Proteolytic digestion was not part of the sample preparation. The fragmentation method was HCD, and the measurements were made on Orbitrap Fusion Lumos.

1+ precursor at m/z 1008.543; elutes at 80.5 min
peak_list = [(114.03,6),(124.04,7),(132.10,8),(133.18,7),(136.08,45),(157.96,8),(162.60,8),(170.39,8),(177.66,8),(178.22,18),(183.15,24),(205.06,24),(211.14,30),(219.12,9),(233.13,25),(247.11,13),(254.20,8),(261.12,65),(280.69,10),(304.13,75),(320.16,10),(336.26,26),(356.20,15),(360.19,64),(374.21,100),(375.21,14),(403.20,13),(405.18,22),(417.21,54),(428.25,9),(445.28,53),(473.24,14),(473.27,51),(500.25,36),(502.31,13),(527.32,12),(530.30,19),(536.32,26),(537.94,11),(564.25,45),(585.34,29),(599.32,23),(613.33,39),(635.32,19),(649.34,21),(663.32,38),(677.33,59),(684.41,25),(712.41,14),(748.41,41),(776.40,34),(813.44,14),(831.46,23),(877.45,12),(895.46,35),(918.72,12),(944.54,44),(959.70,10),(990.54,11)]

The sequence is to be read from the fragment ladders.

Precursor (1+) at m/z 1008.543: neutral mass 1007.536 Da.

b ions read from the N-terminal end; the starting point is a proton (1.007):
b2 211.14: +210.13 = a gap that fits L/I + P (order open)
b3 374.21: +163.07 = Y
b4 473.27: +99.06 = V
b5 530.30: +57.03 = G
b6 677.33: +147.03 = M(+15.99)
b7 776.40: +99.07 = V
b8 877.45: +101.05 = T
Last b -> MH+ - H2O (whole peptide): 113.08 = L/I

Combined: (210.13 Da)YVGM(ox)VTL. These steps give only the mass of each gap. L stands for leucine or isoleucine, which have the same mass.

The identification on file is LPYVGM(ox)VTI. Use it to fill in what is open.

210.13 Da is LP, whose residues add up to 210.137.
Total: 1007.536 Da calculated, 1007.536 Da from the precursor.

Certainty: 99%
Assigned peaks:
374.21: b3+
304.13: int(VGM(ox))
360.19: int(PYV)
677.33: b6+
417.21: int(PYVG)
445.28: a4+
473.27: b4+
136.08: immonium Y
564.25: int(PYVGM(ox))
944.54: prec-CH4SO+
748.41: a7+
613.33: b6-CH4SO+
663.32: int(PYVGM(ox)V)
895.46: y8+
776.40: b7+
211.14: b2+
183.15: a2+
831.46: y8-CH4SO+
405.18: int(GM(ox)VT)
649.34: a6+
530.30: b5+
712.41: b7-CH4SO+
403.20: int(VGM(ox)V)
502.31: a5+
877.45: b8+
990.54: prec-H2O+
320.16: int(YVG)
132.10: y1+